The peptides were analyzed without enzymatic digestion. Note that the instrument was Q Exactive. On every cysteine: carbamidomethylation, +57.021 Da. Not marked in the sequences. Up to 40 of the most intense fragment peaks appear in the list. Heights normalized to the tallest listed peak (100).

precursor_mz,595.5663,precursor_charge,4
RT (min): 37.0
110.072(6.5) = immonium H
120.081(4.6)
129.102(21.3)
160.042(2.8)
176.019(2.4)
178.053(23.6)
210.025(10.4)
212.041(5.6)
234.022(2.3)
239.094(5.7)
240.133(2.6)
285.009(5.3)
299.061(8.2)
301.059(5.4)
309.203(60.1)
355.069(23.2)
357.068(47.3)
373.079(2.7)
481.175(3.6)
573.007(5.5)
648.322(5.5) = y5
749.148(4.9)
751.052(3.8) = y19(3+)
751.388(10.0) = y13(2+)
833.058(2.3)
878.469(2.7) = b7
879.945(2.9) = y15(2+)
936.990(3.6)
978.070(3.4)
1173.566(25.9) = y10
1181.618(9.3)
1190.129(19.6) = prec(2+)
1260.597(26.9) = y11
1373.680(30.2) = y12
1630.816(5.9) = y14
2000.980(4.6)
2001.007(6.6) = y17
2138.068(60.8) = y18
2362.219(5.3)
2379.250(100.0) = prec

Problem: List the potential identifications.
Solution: {"KLHELQEKLSPLGEEMRDRA": "99%"}

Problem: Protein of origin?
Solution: Apolipoprotein A-I (APOA1, P02647), residues 157 to 176.

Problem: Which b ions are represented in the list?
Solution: b7.